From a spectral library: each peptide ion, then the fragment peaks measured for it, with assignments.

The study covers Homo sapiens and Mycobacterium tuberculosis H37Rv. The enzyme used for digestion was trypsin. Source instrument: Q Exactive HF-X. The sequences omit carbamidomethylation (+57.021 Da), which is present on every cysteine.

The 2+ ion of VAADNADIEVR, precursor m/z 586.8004
101.071	24	?
110.072	56	?
115.087	18	?
120.081	19	?
125.108	100	?
129.103	36	?
133.061	31	?
136.076	75	?
141.103	34	?
143.118	77	a2
147.113	26	?
167.082	17	?
169.098	32	?
171.113	95	b2
175.119	59	y1
238.155	32	?
247.108	30	?
258.108	22	int. AAD
266.150	37	?
274.188	34	y2
316.133	21	?
378.176	30	?
403.229	25	y3
447.225	32	?
471.267	46	?
489.193	48	?
507.204	22	?
516.315	42	y4
622.327	23	?
631.343	38	y5
702.380	31	y6
729.417	36	?
751.369	16	?
755.342	19	?
816.424	52	y7
820.434	19	?
931.447	39	y8
1002.489	80	y9
1073.519	26	y10
1114.690	18	?
Assignment confidence: firm, 99%

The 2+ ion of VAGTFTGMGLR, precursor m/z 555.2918
102.055	12	?
110.071	14	?
113.761	12	?
120.081	67	Imm-F
129.102	27	?
130.086	12	?
133.061	12	?
136.075	36	?
143.117	77	a2
155.081	14	?
157.133	26	?
171.112	49	b2
175.119	31	y1
181.097	12	?
187.108	22	?
201.123	13	?
209.128	22	?
216.537	12	?
217.118	22	?
221.128	13	?
228.134	23	b3
262.233	12	?
268.165	20	?
311.206	19	?
329.180	13	b4
339.202	35	?
461.234	13	y9-18^2+
533.288	30	y5
634.332	74	b7
762.380	18	?
781.406	51	y7
882.451	18	y8
922.450	15	y9-17
939.469	100	y9
940.246	13	?
993.502	14	y10-17
1010.503	42	y10
1114.150	18	?
1114.362	13	?
1121.604	14	?
Assignment confidence: firm, 99%

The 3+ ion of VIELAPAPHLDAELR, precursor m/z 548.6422
120.081	80	?
136.076	16	?
141.102	21	int. AP-28
150.091	12	?
166.086	15	?
169.097	29	int. AP
175.119	22	y1
179.713	13	?
185.091	14	?
185.165	100	a2
187.108	16	?
197.128	13	?
207.113	20	?
213.160	48	b2
215.102	12	?
215.139	22	int. IE-28
235.119	21	int. PH
243.134	47	int. IE
259.590	12	?
268.166	13	?
288.203	22	y2
327.129	28	?
342.202	17	b3
427.227	21	y7^2+
457.110	13	?
475.756	80	y8^2+
477.743	14	?
484.349	23	?
555.344	13	?
559.800	45	y10^2+
595.320	29	y11^2+
608.781	16	?
639.327	20	?
716.392	25	y6
750.281	14	?
773.911	14	?
935.441	28	?
950.503	48	y8
999.440	22	?
1118.594	34	y10
Assignment confidence: firm, 99%

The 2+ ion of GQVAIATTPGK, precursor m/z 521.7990
110.072	14	?
120.081	7	?
129.066	12	?
129.102	36	y1-18
133.061	10	?
133.076	7	?
136.076	15	?
147.113	10	y1
157.134	9	int. AI-28
167.056	12	?
169.061	30	b2-17
175.119	21	?
185.129	9	int. AI
186.087	100	b2
187.108	35	y2-17
233.129	8	?
240.134	13	?
244.165	15	?
283.177	6	y3-18
285.156	24	b3
299.061	15	?
301.058	16	?
301.187	69	y3
356.193	7	b4
391.712	12	?
402.236	12	y4
455.228	9	?
515.331	21	?
515.588	7	?
517.308	16	?
527.331	19	?
574.319	26	y6
616.379	8	?
630.807	13	?
685.358	8	?
687.405	19	y7
758.443	35	y8
782.416	9	?
857.507	17	y9
858.492	8	?
Assignment confidence: firm, 99%

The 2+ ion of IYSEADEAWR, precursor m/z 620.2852
101.071	5	?
102.055	5	Imm-E
110.071	11	?
120.081	13	?
129.102	19	?
130.065	5	?
130.086	5	?
133.060	14	?
136.070	5	?
136.075	80	Imm-Y
141.102	5	?
147.112	11	?
157.133	4	?
173.128	5	?
175.119	19	y1
182.081	12	?
185.165	10	?
200.138	6	?
201.123	4	?
213.159	7	?
227.102	4	?
249.159	64	a2
251.102	4	int. YS
277.154	12	b2
279.134	35	?
312.176	4	?
374.239	4	?
432.234	5	y3
442.239	5	?
556.343	6	?
561.276	11	y4
588.304	4	?
676.302	12	y5
747.339	20	y6
791.374	4	?
823.789	4	?
876.382	15	y7
946.402	4	?
963.414	100	y8
1126.480	20	y9
Assignment confidence: firm, 99%